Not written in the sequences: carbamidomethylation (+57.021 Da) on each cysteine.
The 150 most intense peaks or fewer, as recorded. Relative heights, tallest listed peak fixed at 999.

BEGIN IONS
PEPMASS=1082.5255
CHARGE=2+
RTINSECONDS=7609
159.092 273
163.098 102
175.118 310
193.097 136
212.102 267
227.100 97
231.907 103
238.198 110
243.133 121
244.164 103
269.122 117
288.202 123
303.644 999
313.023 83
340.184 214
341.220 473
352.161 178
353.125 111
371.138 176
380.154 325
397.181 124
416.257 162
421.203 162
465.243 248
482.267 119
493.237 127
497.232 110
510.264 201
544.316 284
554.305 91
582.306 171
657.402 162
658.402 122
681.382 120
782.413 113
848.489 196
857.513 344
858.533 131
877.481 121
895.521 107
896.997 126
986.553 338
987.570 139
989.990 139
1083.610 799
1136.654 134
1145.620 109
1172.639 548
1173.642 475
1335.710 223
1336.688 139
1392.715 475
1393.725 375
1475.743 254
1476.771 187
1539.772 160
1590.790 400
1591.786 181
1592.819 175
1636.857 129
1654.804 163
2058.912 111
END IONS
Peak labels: 175.12 (y1); 288.20 (y2); 416.26 (y3); 544.32 (y4); 657.40 (y5); 857.51 (y7); 986.55 (y8); 1172.64 (y9); 1335.71 (y10); 1392.72 (y11); 1539.77 (y12); 1654.80 (y13); 989.99 (y16++); 397.18 (b5); 510.26 (b6); 1590.79 (y13-CH4SO); 380.15 (b5-NH3); 493.24 (b6-NH3); 482.27 (a6); 212.10 (int GGP); 269.12 (int GPN); 159.09 (W immonium); 658.40 (y5 M+1); 1173.64 (y9 M+1); 1393.73 (y11 M+1); 1591.79 (y13-CH4SO M+1)
Likeliest peptide: AGGPNLDM(+15.99)GYWESLLQQLR
Probability: 0.99
Modifications: oxidation on M8 | Elemental formula: C95H146N26O30S | Calculated mass: 2163.0419 Da | Precursor mass error: -2.5 ppm | Bond coverage: 14 of 18 | Protein: Splicing factor Cactin (CACTIN, Q8WUQ7) | Residues: 427-445 | Observed mass: 2163.036 Da | Stretches of unproven order: A1-G3, P4-N5, S13-L14

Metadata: Species listed for the study: Caenorhabditis elegans and Homo sapiens. The digestion used trypsin. Instrument: Q Exactive HF; fragmentation: HCD.